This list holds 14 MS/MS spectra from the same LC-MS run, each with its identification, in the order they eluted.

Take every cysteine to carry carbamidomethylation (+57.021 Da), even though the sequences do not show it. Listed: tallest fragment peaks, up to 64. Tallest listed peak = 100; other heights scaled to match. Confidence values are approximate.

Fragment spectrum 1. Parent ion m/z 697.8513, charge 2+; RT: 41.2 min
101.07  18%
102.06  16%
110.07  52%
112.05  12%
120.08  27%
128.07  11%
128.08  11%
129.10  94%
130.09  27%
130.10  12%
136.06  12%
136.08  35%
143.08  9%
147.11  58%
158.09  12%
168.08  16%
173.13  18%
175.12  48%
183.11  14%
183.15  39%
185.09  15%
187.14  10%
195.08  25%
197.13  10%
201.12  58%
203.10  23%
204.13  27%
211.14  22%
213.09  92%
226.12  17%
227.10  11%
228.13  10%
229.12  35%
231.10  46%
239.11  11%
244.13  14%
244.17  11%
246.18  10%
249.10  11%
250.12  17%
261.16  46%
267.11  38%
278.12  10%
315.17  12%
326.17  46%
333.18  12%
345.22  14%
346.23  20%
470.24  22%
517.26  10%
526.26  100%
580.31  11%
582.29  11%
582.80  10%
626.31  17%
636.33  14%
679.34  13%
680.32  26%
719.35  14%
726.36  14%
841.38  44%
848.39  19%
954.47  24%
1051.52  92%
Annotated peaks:
  147.11 y1+
  204.13 y2+
  333.18 y3+
  470.24 y4+
  726.36 y6+
  841.38 y7+
  954.47 y8+
  1051.52 y9+
  526.26 y9++
  582.80 y10++
  231.10 b2+
  129.10 y1-H2O+
  130.09 y1-NH3+
  315.17 y3-H2O+
  517.26 y9-H2O++
  213.09 b2-H2O+
  326.17 b3-H2O+
  102.06 a1+
  203.10 a2+
  183.15 internal-LP-CO
  201.12 internal-LD-CO
  211.14 internal-LP
  229.12 internal-LD
  239.11 internal-HE-CO
  249.10 internal-HE-H2O
  267.11 internal-HE
  582.29 internal-PLDQQ
  719.35 internal-PLDQQH
  101.07 immonium Q
  110.07 immonium H
Best match: ETLPLDQQHEGK
ID confidence: 99%
Chemical formula: C59H95N17O22 | Theoretical neutral mass: 1393.6838 Da | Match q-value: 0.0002 | Protein's organism: Caenorhabditis elegans | Order not fixed by the main ion series: E1-T2

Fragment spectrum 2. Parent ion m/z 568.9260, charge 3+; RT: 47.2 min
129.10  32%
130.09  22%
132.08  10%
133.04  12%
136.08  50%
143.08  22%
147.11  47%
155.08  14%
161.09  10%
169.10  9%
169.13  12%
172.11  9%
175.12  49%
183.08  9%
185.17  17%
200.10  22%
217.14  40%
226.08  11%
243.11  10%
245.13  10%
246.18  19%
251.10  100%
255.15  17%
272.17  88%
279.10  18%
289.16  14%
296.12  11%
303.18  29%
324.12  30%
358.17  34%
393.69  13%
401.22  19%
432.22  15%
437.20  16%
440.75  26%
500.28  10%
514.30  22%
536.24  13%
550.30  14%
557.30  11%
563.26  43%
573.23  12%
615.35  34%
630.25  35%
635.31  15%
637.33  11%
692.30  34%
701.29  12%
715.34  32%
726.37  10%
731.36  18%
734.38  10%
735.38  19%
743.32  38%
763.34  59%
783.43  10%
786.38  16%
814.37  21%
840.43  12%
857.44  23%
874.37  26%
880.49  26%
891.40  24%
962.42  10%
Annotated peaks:
  175.12 y1+
  303.18 y2+
  432.22 y3+
  563.26 y4+
  692.30 y5+
  763.34 y6+
  891.40 y7+
  962.42 y8+
  573.23 b5+
  630.25 b6+
  814.37 b8+
  874.37 y7-NH3+
  437.20 y7-H2O++
  786.38 a8+
Best match: GDRDEGIAQAEMEQR
ID confidence: 99%
Chemical formula: C66H109N23O28S | Theoretical neutral mass: 1703.7533 Da | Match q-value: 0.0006 | Protein's organism: Caenorhabditis elegans | Order not fixed by the main ion series: G1-E5

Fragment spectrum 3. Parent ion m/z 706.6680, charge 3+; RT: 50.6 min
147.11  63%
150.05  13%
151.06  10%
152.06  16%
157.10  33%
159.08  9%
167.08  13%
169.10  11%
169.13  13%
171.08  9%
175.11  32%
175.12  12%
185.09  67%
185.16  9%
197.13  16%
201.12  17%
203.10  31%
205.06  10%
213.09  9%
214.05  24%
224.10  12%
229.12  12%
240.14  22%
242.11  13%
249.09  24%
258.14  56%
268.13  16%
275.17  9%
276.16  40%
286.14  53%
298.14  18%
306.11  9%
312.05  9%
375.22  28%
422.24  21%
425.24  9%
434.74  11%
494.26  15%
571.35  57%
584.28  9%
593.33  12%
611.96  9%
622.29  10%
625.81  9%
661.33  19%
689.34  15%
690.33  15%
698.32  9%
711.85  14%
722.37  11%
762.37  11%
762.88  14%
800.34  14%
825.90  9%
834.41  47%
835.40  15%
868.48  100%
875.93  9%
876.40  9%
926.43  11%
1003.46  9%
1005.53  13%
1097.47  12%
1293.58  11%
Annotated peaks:
  147.11 y1+
  276.16 y2+
  375.22 y3+
  571.35 y5+
  868.48 y8+
  434.74 y8++
  1005.53 y9+
  625.81 y11++
  661.33 y12++
  711.85 y13++
  762.37 y14++
  834.41 y16++
  203.10 b2+
  258.14 y2-H2O+
  494.26 y9-H2O++
  825.90 y16-NH3++
  185.09 b2-H2O+
  286.14 b3-H2O+
  175.11 a2+
  169.10 internal-PA
  169.13 internal-PV-CO
  197.13 internal-PV
  201.12 internal-VE-CO
  205.06 internal-M[Oxidation]G
  229.12 internal-VE
  249.09 internal-TM[Oxidation]
  298.14 internal-PAE
  306.11 internal-TM[Oxidation]G
  425.24 internal-EPVV
  593.33 internal-PAEPVV
  762.88 y14++ iso1
Best match: TTTM[Oxidation]GSTTANMHPAEPVVEK
ID confidence: 99%
Chemical formula: C87H144N24O33S2 | Theoretical neutral mass: 2116.9769 Da | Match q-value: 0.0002 | Protein's organism: Caenorhabditis elegans | Order not fixed by the main ion series: T3-M4, G5-S6, N10-M11, P13-E15, P16-V17

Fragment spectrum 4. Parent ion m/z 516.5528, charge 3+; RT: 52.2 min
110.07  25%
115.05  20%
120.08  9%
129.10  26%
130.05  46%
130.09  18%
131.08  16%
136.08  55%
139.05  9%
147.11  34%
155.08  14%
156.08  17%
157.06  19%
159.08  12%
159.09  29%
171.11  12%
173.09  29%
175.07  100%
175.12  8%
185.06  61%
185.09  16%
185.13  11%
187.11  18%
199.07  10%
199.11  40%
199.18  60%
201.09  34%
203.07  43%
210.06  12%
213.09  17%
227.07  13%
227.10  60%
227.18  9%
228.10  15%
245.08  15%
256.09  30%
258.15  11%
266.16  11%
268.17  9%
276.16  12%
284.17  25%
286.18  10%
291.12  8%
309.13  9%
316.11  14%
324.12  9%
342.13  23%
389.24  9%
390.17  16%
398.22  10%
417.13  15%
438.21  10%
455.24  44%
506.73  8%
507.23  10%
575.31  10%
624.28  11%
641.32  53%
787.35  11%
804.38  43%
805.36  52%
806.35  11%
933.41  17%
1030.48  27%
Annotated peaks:
  147.11 y1+
  284.17 y2+
  398.22 y3+
  455.24 y4+
  641.32 y5+
  804.38 y6+
  933.41 y7+
  1030.48 y8+
  203.07 b2+
  129.10 y1-H2O+
  130.09 y1-NH3+
  266.16 y2-H2O+
  438.21 y4-NH3+
  624.28 y5-NH3+
  787.35 y6-NH3+
  506.73 y8-H2O++
  507.23 y8-NH3++
  185.06 b2-H2O+
  256.09 b3-H2O+
  175.07 a2+
  131.08 internal-SA-CO
  159.08 internal-SA
  173.09 internal-AE-CO
  185.09 internal-DP-CO
  199.11 internal-PE-CO
  201.09 internal-AE
  213.09 internal-DP
  227.07 internal-ED-H2O
  227.10 internal-PE
  245.08 internal-ED
  309.13 internal-GNH
  316.11 internal-AED
  324.12 internal-EDP-H2O
  342.13 internal-EDP
  390.17 internal-PEY
  110.07 immonium H
  136.08 immonium Y
  159.09 immonium W
Best match: DSAEDPEYWGNHK
ID confidence: 99%
Chemical formula: C67H90N18O25 | Theoretical neutral mass: 1546.6325 Da | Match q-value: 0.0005 | Protein's organism: Caenorhabditis elegans | Order not fixed by the main ion series: D1-S2, A3-D5

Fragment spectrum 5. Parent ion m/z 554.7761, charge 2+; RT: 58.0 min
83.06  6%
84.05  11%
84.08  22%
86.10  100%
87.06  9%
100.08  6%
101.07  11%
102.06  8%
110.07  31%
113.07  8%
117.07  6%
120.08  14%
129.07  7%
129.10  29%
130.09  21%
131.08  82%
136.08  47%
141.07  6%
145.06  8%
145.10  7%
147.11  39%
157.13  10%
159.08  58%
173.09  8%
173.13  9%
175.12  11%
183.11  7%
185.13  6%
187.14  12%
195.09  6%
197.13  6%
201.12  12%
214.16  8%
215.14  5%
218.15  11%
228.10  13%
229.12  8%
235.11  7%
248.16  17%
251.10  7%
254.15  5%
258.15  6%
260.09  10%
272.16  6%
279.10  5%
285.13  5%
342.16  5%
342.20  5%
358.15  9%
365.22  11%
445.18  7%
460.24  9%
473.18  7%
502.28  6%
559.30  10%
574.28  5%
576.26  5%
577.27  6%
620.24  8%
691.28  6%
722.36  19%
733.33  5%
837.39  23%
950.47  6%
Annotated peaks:
  147.11 y1+
  218.15 y2+
  365.22 y3+
  502.28 y4+
  559.30 y5+
  722.36 y6+
  837.39 y7+
  950.47 y8+
  159.08 b2+
  272.16 b3+
  129.10 y1-H2O+
  130.09 y1-NH3+
  201.12 y2-NH3+
  141.07 b2-H2O+
  254.15 b3-H2O+
  131.08 a2+
  157.13 internal-AL-CO
  185.13 internal-AL
  195.09 internal-GH
  229.12 internal-LD
  251.10 internal-DY-CO
  279.10 internal-DY
  285.13 internal-HF
  342.16 internal-GHF
  358.15 internal-YGH
  473.18 internal-DYGH
  84.08 immonium K-NH3
  86.10 immonium L/I
  110.07 immonium H
  120.08 immonium F
  136.08 immonium Y
Best match: SALDYGHFAK
ID confidence: 99%
Chemical formula: C51H73N13O15 | Theoretical neutral mass: 1107.5349 Da | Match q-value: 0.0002 | Protein's organism: Caenorhabditis elegans | Order not fixed by the main ion series: S1-A2

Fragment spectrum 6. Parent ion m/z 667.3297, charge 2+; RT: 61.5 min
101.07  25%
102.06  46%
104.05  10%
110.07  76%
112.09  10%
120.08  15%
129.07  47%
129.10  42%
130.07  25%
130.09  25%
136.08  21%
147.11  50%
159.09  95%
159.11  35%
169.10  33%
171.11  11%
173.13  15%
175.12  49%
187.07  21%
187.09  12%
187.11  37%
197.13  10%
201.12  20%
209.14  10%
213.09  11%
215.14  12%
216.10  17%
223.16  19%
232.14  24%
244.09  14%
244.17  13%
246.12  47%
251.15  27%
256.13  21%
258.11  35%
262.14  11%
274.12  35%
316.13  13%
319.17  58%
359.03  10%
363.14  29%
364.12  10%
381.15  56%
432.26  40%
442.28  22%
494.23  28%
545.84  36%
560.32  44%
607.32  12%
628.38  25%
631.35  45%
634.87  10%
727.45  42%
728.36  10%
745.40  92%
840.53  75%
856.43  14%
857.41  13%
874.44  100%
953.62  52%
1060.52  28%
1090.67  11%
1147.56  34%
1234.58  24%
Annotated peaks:
  175.12 y1+
  232.14 y2+
  319.17 y3+
  432.26 y4+
  560.32 y5+
  631.35 y6+
  745.40 y7+
  874.44 y8+
  1060.52 y9+
  1147.56 y10+
  1234.58 y11+
  187.11 b2+
  728.36 y7-NH3+
  856.43 y8-H2O+
  857.41 y8-NH3+
  169.10 b2-H2O+
  256.13 b3-H2O+
  159.11 a2+
  173.13 internal-IS-CO
  201.12 internal-IS
  216.10 internal-EN-CO
  244.09 internal-EN
  246.12 internal-SW-CO
  274.12 internal-SW
  316.13 internal-WE
  101.07 immonium Q
  102.06 immonium E
  112.09 immonium R-NH3
  159.09 immonium W
Best match: VSSWENAQISGR
ID confidence: 99%
Chemical formula: C56H88N18O20 | Theoretical neutral mass: 1332.6422 Da | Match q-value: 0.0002 | Order not fixed by the main ion series: none

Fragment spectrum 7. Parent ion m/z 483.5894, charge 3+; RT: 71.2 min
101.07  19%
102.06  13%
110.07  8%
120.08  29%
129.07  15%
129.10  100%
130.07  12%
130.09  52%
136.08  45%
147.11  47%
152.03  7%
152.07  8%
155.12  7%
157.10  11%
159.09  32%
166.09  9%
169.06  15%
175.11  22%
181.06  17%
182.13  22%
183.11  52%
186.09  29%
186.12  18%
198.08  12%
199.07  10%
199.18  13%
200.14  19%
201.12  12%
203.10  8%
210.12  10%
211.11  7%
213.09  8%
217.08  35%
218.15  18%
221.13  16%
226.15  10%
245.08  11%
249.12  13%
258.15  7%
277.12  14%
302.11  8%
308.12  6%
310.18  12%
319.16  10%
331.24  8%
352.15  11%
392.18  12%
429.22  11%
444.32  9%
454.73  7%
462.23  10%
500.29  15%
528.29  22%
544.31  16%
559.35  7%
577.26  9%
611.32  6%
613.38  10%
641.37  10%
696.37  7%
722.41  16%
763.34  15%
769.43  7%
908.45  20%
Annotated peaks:
  147.11 y1+
  310.18 y2+
  696.37 y5+
  908.45 y7+
  454.73 y7++
  611.32 y11++
  129.10 y1-H2O+
  130.09 y1-NH3+
  210.12 b2-H2O+
  211.11 b2-NH3+
  101.07 a1+
  200.14 a2+
  186.09 internal-AGG
  136.08 immonium Y
  159.09 immonium W
Best match: QVAGGKPDWSLYK
ID confidence: 90%
Chemical formula: C67H101N17O19 | Theoretical neutral mass: 1447.7460 Da | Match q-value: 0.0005 | Protein's organism: Caenorhabditis elegans | Order not fixed by the main ion series: Q1-V2, A3-K6, P7-D8, W9-L11

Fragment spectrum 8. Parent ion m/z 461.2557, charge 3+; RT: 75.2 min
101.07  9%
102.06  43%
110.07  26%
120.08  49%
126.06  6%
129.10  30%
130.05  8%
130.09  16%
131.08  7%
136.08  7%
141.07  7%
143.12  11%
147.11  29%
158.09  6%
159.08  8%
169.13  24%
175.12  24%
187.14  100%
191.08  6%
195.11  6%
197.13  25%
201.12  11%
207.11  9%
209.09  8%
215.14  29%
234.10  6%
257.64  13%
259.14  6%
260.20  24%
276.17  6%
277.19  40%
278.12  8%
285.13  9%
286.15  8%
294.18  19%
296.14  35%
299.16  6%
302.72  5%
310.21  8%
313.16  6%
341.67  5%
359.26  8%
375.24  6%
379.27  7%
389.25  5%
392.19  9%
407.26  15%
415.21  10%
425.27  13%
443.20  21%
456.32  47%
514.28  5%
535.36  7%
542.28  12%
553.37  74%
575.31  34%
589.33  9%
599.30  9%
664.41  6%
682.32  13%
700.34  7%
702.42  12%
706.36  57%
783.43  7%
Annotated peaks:
  147.11 y1+
  260.20 y2+
  359.26 y3+
  456.32 y4+
  553.37 y5+
  277.19 y5++
  159.08 b2+
  296.14 b3+
  443.20 b4+
  542.28 b5+
  599.30 b6+
  700.34 b7+
  129.10 y1-H2O+
  130.09 y1-NH3+
  664.41 y6-H2O+
  141.07 b2-H2O+
  278.12 b3-H2O+
  682.32 b7-H2O+
  341.67 b7-H2O++
  131.08 a2+
  415.21 a4+
  514.28 a5+
  169.13 internal-PV-CO
  195.11 internal-PP
  197.13 internal-PV
  285.13 internal-HF
  294.18 internal-PPV
  310.21 internal-PVL
  407.26 internal-PPVL
  102.06 immonium E
  110.07 immonium H
  120.08 immonium F
Best match: GTHFVGTEPPVLK
ID confidence: 99%
Chemical formula: C64H100N16O18 | Theoretical neutral mass: 1380.7402 Da | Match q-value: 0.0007 | Protein's organism: Caenorhabditis elegans | Order not fixed by the main ion series: G1-T2

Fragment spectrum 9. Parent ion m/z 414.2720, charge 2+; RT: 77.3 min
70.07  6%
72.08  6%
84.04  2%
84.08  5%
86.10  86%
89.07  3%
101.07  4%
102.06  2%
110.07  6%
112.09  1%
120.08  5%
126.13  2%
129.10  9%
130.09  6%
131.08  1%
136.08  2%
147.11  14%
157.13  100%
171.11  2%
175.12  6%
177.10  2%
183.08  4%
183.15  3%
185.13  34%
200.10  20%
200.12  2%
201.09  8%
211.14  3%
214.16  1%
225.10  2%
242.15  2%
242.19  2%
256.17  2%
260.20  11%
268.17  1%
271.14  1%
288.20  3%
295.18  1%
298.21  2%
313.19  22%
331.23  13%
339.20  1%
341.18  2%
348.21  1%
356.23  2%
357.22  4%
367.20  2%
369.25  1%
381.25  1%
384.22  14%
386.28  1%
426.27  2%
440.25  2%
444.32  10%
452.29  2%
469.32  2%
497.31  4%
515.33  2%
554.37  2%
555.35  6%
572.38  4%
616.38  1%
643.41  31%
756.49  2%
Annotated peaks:
  147.11 y1+
  260.20 y2+
  331.23 y3+
  444.32 y4+
  572.38 y5+
  643.41 y6+
  756.49 y7+
  185.13 b2+
  256.17 b3+
  384.22 b4+
  497.31 b5+
  129.10 y1-H2O+
  130.09 y1-NH3+
  242.19 y2-H2O+
  555.35 y5-NH3+
  367.20 b4-NH3+
  157.13 a2+
  356.23 a4+
  469.32 a5+
  200.10 internal-AQ
  214.16 internal-QL-CO
  242.15 internal-QL
  298.21 internal-LAL
  313.19 internal-LAQ
  426.27 internal-LAQL
  84.04 immonium Q-NH3
  84.08 immonium K-NH3
  86.10 immonium L/I
  101.07 immonium Q
Best match: ALAQLALK
ID confidence: 99%
Chemical formula: C38H70N10O10 | Theoretical neutral mass: 826.5276 Da | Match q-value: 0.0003 | Protein's organism: Caenorhabditis elegans | Order not fixed by the main ion series: none

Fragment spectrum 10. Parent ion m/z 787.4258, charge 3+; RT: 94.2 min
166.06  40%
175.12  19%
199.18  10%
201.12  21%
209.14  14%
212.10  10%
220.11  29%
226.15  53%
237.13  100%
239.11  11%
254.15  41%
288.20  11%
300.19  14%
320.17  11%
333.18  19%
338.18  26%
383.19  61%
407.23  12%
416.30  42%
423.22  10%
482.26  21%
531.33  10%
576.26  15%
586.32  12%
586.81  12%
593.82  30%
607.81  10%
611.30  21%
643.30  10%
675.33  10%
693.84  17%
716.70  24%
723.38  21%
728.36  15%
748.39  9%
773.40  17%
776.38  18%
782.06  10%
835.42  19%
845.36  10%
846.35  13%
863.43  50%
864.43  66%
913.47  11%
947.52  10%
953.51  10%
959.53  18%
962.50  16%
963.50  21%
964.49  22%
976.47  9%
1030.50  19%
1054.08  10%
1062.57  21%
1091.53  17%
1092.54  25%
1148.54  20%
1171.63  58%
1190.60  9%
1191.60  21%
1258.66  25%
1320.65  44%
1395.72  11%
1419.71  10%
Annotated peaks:
  416.30 y3+
  1171.63 y10+
  586.32 y10++
  1258.66 y11+
  1395.72 y12+
  962.50 y17++
  1062.57 y19++
  237.13 b2+
  338.18 b3+
  953.51 y17-H2O++
  320.17 b3-H2O+
  947.52 b9-H2O+
  586.81 b11-NH3++
  209.14 a2+
Best match: VHTVVISTQHSPDISLDDLRK
ID confidence: 90%
Chemical formula: C102H170N30O34 | Theoretical neutral mass: 2359.2496 Da | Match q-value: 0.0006 | Order not fixed by the main ion series: V1-H2, V5-Q9, P12-D18, L19-K21

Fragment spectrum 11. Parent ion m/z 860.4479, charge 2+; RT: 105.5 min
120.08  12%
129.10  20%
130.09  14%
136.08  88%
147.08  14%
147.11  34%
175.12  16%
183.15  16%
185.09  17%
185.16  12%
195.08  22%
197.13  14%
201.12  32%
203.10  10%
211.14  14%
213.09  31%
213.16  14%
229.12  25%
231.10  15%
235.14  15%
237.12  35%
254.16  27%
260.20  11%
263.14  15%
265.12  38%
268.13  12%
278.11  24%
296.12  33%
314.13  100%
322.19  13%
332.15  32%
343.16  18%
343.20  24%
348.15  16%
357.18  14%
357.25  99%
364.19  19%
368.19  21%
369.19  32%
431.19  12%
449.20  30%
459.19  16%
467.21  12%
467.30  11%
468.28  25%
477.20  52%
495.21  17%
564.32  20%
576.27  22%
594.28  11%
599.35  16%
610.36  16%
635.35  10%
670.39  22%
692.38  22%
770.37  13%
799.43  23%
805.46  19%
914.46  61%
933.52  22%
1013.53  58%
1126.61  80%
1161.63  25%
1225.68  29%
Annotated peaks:
  147.11 y1+
  260.20 y2+
  357.25 y3+
  599.35 y5+
  670.39 y6+
  799.43 y7+
  914.46 y8+
  1013.53 y9+
  1126.61 y10+
  1225.68 y11+
  231.10 b2+
  332.15 b3+
  495.21 b4+
  594.28 b5+
  129.10 y1-H2O+
  130.09 y1-NH3+
  467.30 y4-H2O+
  468.28 y4-NH3+
  213.09 b2-H2O+
  314.13 b3-H2O+
  477.20 b4-H2O+
  576.27 b5-H2O+
  203.10 a2+
  183.15 internal-PL-CO
  185.16 internal-VL-CO
  211.14 internal-PL
  213.16 internal-VL
  235.14 internal-YV-CO
  237.12 internal-TY-CO
  263.14 internal-YV
  265.12 internal-TY
  364.19 internal-TYV
  136.08 immonium Y
Best match: ETTYVLVDEANQPLK
ID confidence: 99%
Chemical formula: C76H122N18O27 | Theoretical neutral mass: 1718.8727 Da | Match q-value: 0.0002 | Protein's organism: Caenorhabditis elegans | Order not fixed by the main ion series: E1-T2, N11-Q12

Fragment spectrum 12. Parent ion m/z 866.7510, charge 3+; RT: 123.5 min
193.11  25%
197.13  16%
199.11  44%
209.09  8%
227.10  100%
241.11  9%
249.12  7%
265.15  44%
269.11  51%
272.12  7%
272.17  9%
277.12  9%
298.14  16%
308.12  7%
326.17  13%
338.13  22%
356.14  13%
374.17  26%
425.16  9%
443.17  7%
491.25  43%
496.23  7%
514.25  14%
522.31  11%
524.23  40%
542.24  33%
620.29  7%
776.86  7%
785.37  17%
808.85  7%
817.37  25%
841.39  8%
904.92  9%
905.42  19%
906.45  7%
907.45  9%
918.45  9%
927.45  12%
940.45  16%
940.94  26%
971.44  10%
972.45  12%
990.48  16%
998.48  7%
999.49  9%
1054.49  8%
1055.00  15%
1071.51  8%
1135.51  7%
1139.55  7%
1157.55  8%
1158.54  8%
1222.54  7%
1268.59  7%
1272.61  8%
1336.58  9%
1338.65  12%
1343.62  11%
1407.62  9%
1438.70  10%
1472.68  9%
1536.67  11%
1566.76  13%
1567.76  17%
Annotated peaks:
  265.15 y2+
  491.25 y4+
  620.29 y5+
  918.45 y8+
  269.11 b2+
  356.14 b3+
  443.17 b4+
  542.24 b5+
  904.92 b16++
  940.45 b17++
  1054.49 b19++
  425.16 b4-H2O+
  524.23 b5-H2O+
  1158.54 b21-H2O++
  241.11 a2+
  514.25 a5+
  326.17 internal-VEP
  374.17 internal-PEF
  905.42 b16++ iso1
  1055.00 b19++ iso1
Best match: HMSSVPVGYTNLQHEQAVEPEFV
ID confidence: 90%
Chemical formula: C115H172N30O37S | Theoretical neutral mass: 2597.2220 Da | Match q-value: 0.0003 | Protein's organism: Caenorhabditis elegans | Order not fixed by the main ion series: H1-M2, P6-E15, P20-E21, F22-V23

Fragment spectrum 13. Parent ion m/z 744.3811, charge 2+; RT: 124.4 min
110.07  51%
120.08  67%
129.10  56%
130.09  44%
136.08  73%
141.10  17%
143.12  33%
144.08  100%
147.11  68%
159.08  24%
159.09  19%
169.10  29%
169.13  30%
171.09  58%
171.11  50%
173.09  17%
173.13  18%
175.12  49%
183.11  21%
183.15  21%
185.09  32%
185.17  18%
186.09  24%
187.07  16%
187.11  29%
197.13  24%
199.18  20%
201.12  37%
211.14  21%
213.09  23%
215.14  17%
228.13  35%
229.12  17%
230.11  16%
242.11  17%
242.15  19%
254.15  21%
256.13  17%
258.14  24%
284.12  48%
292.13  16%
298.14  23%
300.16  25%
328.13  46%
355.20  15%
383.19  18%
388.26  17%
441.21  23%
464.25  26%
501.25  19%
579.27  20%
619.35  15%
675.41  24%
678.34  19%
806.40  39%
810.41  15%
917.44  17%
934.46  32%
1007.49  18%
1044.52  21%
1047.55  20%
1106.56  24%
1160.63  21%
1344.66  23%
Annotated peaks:
  147.11 y1+
  388.26 y3+
  810.41 y6+
  1044.52 y8+
  171.11 b2+
  678.34 b7+
  129.10 y1-H2O+
  130.09 y1-NH3+
  258.14 y2-NH3+
  254.15 b3-H2O+
  355.20 b4-H2O+
  143.12 a2+
  501.25 internal-QMLQ
  120.08 immonium F
  136.08 immonium Y
Best match: LGTTASFYQMLQK
ID confidence: 90%
Chemical formula: C67H106N16O20S | Theoretical neutral mass: 1486.7490 Da | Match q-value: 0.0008 | Protein's organism: Caenorhabditis elegans | Order not fixed by the main ion series: L1-G2, T3-A5, S6-F7, Y8-M10, L11-Q12

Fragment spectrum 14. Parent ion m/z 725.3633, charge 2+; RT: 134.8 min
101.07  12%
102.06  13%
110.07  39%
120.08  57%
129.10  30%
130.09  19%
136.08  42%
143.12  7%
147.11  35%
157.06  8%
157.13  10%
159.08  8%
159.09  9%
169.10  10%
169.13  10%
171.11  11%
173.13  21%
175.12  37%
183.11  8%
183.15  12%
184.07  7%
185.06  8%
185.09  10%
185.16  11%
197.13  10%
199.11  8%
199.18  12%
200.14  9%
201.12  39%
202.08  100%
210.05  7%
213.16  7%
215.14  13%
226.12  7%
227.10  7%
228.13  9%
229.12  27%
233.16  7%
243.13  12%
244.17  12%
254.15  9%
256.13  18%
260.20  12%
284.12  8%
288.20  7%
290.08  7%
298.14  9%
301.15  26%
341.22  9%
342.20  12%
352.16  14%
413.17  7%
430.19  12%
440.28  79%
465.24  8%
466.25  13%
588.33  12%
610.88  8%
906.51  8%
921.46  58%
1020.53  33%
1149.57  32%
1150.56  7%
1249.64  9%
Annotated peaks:
  175.12 y1+
  288.20 y2+
  588.33 y4+
  921.46 y7+
  1020.53 y8+
  1149.57 y9+
  202.08 b2+
  301.15 b3+
  430.19 b4+
  184.07 b2-H2O+
  185.06 b2-NH3+
  284.12 b3-NH3+
  413.17 b4-NH3+
  102.06 immonium E
  120.08 immonium F
  159.09 immonium W
Best match: SNVEVGFENWIR
ID confidence: 99%
Chemical formula: C65H96N18O20 | Theoretical neutral mass: 1448.7048 Da | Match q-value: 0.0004 | Protein's organism: Caenorhabditis elegans | Order not fixed by the main ion series: S1-N2, G6-E8, N9-W10

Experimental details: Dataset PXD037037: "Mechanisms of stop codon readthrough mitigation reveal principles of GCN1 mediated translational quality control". Species in the dataset: Caenorhabditis elegans and Homo sapiens. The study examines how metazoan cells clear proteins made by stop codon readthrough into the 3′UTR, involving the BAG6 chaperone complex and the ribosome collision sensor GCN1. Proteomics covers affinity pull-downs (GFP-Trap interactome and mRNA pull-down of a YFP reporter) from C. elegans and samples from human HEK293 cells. Cleaved with trypsin. Instrument and fragmentation method: Q Exactive HF, HCD.